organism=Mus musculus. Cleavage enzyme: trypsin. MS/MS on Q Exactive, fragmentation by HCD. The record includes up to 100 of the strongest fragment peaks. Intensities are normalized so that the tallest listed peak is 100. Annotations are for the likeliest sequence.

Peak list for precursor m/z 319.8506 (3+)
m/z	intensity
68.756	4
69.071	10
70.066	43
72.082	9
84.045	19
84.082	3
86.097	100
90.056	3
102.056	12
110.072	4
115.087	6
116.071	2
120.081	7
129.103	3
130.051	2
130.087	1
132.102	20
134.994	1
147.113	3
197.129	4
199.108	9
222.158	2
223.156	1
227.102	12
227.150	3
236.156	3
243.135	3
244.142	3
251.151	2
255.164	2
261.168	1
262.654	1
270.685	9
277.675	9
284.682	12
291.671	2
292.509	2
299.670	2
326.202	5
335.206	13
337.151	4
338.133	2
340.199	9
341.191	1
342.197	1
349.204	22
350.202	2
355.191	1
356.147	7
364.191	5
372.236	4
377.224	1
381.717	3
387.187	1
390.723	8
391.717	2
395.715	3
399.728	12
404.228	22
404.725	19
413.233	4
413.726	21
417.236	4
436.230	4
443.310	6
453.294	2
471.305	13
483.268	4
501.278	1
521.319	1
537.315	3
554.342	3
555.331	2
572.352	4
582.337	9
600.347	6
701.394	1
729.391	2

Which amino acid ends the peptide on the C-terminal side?
Leucine or isoleucine (L/I).

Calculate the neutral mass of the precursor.
First m/z − 1.00728, then × 3: 956.530 Da.

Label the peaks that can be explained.
86.097 = imm(L/I), 70.066 = imm(P), 349.204 = b6^2+, 413.726 = b7^2+, 132.102 = y1, 84.045 = imm(E-H2O), 471.305 = b4, 284.682 = b5^2+, 227.102 = internal PE, 102.056 = imm(E), 340.199 = b6-H2O^2+, 199.108 = internal PE-CO, 72.082 = imm(V), 356.147 = internal PEE, 443.310 = a4, 372.236 = b3, 197.129 = internal VP, 244.142 = b2, 243.135 = y2-H2O, 84.082 = imm(K-NH3), 227.150 = b4-H2O^2+, 236.156 = b4^2+, 453.294 = b4-H2O, 338.133 = internal PEE-H2O

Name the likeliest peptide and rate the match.
SRKVPEEL - 0.99

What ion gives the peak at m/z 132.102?
The peak at m/z 132.102 comes from y1, that is, the last residue (L), charge 1+.

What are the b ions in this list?
b2, b3, b4, b5, b6 and b7.